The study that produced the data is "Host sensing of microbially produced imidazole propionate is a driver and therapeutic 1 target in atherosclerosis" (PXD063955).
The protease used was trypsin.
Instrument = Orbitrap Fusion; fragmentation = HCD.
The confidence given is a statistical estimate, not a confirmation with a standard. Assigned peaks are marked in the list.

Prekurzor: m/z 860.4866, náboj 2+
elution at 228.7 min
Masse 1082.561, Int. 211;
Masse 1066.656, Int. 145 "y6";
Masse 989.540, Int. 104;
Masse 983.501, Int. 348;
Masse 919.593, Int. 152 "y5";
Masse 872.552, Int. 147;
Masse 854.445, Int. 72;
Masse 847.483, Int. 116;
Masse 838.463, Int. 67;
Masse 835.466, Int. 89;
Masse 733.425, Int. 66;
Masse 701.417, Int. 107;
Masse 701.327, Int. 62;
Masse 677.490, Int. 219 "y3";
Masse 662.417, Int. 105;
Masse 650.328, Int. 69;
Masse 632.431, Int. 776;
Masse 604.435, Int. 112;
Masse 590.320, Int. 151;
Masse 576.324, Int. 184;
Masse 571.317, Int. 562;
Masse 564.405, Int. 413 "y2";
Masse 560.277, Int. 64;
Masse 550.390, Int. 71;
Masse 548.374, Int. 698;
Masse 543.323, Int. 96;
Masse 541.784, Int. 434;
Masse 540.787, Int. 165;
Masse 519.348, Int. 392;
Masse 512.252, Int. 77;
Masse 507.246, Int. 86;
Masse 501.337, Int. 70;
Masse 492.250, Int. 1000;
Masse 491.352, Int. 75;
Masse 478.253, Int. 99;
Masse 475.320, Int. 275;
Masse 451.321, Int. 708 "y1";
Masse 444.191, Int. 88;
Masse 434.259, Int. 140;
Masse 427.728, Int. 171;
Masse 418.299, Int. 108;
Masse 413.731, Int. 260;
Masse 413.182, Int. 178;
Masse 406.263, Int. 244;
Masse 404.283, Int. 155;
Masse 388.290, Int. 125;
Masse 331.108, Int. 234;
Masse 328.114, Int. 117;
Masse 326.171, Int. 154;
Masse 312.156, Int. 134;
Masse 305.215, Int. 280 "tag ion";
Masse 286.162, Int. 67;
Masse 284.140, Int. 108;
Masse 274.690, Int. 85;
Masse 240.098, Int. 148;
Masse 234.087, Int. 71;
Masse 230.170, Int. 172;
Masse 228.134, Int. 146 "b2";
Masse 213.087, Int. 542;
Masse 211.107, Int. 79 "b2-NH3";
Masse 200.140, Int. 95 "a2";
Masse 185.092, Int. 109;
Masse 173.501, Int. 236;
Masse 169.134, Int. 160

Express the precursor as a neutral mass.
A neutral mass of 1718.959 Da follows from (m/z − 1.00728) × 2.

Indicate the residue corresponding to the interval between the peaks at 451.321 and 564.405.
The gap equals 113.084 and corresponds to leucine or isoleucine (L/I), which has a residue mass of 113.084.

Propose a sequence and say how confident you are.
NLDPDVFNQIIK(tmtpro) (prob. 0.99)